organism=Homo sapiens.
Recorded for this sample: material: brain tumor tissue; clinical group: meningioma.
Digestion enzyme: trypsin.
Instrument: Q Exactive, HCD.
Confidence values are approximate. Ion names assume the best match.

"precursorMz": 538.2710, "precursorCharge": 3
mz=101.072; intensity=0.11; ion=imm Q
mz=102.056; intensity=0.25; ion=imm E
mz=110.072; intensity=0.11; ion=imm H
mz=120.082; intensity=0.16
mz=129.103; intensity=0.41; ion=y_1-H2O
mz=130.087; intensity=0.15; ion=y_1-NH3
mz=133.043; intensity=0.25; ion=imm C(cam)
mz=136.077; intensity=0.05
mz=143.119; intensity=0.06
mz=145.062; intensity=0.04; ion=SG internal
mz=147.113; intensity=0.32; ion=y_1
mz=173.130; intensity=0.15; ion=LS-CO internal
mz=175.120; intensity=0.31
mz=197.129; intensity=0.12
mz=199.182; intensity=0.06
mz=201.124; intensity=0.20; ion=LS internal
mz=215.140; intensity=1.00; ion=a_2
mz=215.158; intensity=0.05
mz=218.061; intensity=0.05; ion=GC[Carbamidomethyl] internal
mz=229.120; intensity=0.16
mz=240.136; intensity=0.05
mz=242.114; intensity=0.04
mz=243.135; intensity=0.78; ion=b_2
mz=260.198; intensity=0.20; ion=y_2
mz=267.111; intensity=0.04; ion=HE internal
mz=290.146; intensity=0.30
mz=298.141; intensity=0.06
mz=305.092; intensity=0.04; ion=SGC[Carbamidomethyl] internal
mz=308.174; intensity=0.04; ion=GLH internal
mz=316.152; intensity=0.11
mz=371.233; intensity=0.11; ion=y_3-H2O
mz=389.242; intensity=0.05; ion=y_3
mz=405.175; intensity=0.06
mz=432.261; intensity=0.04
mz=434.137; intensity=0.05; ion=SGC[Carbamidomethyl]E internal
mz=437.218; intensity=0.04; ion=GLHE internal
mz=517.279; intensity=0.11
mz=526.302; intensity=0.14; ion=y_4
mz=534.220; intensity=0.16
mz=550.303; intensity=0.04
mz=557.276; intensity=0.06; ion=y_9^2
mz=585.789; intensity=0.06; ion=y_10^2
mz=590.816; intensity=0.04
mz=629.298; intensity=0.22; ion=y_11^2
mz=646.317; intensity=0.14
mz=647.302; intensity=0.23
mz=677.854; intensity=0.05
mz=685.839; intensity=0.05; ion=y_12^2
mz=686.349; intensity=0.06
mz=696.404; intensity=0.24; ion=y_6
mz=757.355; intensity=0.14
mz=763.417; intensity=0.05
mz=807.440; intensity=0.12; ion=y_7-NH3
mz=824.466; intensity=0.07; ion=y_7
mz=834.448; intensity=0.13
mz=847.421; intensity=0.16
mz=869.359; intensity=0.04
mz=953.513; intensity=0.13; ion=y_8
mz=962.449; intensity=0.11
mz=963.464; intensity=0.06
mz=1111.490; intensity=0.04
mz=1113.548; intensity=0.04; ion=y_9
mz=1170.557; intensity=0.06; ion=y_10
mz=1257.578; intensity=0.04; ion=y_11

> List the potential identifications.
- LELSGC[Carbamidomethyl]EQGLHEIK (confident, 99%)

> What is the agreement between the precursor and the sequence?
The calculated value is m/z 538.2715, and the resulting error is -0.9 ppm.